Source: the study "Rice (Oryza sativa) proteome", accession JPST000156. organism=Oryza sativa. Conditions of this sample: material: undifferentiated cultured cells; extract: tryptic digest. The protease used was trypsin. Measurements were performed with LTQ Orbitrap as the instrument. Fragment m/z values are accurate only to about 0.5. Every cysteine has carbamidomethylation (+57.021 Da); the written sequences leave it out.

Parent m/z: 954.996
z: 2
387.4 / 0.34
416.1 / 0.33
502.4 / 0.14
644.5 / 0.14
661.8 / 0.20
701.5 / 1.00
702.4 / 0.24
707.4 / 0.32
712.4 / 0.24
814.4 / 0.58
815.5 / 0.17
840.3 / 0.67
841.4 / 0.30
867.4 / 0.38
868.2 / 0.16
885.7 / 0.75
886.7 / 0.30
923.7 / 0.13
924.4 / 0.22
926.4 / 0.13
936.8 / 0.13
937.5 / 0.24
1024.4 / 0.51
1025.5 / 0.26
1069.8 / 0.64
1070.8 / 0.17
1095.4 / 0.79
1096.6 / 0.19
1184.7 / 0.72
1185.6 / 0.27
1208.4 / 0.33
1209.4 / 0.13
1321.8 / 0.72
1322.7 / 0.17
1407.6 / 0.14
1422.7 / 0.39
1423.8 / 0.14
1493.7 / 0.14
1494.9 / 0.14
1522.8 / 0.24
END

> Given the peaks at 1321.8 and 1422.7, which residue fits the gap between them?
The gap is 100.9, which matches threonine (T), residue mass 101.0.

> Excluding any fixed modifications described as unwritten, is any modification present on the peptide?
Yes, as follows: acetylation on the N-terminus.

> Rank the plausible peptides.
[Acetyl]-MELATHDLAALGAADLVR
Confidence: secure, 99%

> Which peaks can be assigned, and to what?
387.4 → y3
416.1 → b3
502.4 → y4
644.5 → y6
661.8 → y13²⁺
701.5 → y7
702.4 → y7+i
707.4 → b6-H2O
712.4 → y14²⁺
814.4 → y8
815.5 → y8+i
840.3 → b7
841.4 → b7+i
885.7 → y9
886.7 → y9+i
1024.4 → b9
1025.5 → b9+i
1069.8 → y11
1070.8 → y11+i
1095.4 → b10
1096.6 → b10+i
1184.7 → y12
1185.6 → y12+i
1208.4 → b11
1209.4 → b11+i
1321.8 → y13
1322.7 → y13+i
1407.6 → b14
1422.7 → y14
1423.8 → y14+i
1493.7 → y15
1522.8 → b15

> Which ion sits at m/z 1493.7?
At m/z 1493.7: y15, corresponding to the last 15 residues (ATHDLAALGAADLVR), charge 1+.

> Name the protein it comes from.
Os01g0800300 protein (Os01g0800300, Q7F4M2), residues 1 to 18; number of other genes with the same peptide: 1.